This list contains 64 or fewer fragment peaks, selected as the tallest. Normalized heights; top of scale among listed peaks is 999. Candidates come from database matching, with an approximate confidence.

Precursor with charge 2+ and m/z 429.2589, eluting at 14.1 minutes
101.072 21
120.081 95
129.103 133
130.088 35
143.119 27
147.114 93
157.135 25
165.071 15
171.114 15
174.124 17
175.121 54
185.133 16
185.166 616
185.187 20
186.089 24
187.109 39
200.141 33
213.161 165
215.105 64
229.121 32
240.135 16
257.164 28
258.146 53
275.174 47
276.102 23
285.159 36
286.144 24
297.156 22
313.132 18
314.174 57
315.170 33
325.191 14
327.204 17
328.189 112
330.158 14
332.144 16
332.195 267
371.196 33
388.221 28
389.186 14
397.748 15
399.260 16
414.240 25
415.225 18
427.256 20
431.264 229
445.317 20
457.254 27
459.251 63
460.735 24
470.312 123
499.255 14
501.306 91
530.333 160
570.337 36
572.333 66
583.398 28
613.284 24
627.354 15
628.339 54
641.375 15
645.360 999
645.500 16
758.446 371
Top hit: VLDVVGQK, probability 0.99
Modified residues: none
Elemental formula: C38H68N10O12
Precursor error: +1.7 ppm
Cleavages seen: 7 of 7
Marked peaks: {"147.114": "y(1)", "275.174": "y(2)", "332.195": "y(3)", "431.264": "y(4)", "530.333": "y(5)", "645.360": "y(6)", "758.446": "y(7)", "213.161": "b(2)", "328.189": "b(3)", "427.256": "b(4)", "129.103": "y(1)-18", "130.088": "y(1)-17", "257.164": "y(2)-18", "258.146": "y(2)-17", "315.170": "y(3)-17", "414.240": "y(4)-17", "627.354": "y(6)-18", "628.339": "y(6)-17", "185.166": "a(2)", "399.260": "a(4)", "186.089": "int. GQ", "187.109": "int. DV-28", "215.105": "int. DV", "229.121": "int. LD", "285.159": "int. VGQ", "314.174": "int. DVV", "371.196": "int. DVVG", "101.072": "imm Q"}

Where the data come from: Experimental condition: material: cells; genotype: wild type; treatment: electron donor: ethanol; dose: 20 mM; medium: sulfate basal medium with cobalt and vitamin B12; time: mid-exponential phase. Enzyme: trypsin. The fragmentation method was HCD, and the measurements were made on Orbitrap Exploris 480.